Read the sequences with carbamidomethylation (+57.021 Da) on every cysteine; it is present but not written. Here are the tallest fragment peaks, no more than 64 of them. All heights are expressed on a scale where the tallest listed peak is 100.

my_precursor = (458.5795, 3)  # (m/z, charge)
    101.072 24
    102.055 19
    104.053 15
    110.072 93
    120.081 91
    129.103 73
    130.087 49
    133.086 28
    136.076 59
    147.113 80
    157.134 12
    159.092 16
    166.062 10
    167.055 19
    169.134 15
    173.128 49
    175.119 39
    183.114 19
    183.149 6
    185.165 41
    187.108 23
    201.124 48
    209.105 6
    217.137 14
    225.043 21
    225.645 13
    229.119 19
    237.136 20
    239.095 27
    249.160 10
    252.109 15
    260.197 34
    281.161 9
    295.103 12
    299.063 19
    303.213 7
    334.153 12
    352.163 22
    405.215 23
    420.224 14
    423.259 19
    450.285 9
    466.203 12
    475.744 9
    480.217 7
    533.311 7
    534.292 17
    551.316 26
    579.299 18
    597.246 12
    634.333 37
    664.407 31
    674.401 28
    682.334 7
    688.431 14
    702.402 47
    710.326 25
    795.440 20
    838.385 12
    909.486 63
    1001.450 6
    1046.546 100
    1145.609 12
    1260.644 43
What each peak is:
1046.546: y8+
110.072: H immonium
147.113: y1+
129.103: y1-H2O+
909.486: y7+
136.076: Y immonium
130.087: y1-NH3+
201.124: a2+
1260.644: y10+
260.197: y2+
664.407: y5+
551.316: y4+
710.326: b6+
101.072: Q immonium
405.215: internal-LQY
352.163: internal-DVH
237.136: internal-VH
795.440: y6+
423.259: y3+
229.119: b2+
579.299: b5+
534.292: y4-NH3+
252.109: internal-HN
104.053: M immonium
1145.609: y9+
466.203: internal-DVHN
682.334: a6+
533.311: y4-H2O+
Call: LDVHNMLQYLK
ID confidence: very strong, 99%
Mods: none
Calculated monoisotopic mass: 1372.7173 Da
Explained intensity: 57%
Cleavages seen: 10 of 10
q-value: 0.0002
Protein: inositol-polyphosphate 5-phosphatase (Tb11.02.4140, Q385E2)
Protein positions: 365-375
Precursor neutral mass: 1372.717 Da

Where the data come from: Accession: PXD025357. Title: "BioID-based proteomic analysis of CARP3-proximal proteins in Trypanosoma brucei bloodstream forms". The sample was taken from Trypanosoma brucei. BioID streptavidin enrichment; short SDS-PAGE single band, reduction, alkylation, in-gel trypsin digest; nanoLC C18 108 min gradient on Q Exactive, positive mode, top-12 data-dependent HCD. Conditions of this sample: material: cells; time: bloodstream form. Protease used: trypsin. Recorded on Q Exactive. Note that fragments of known charge are reported as if singly charged.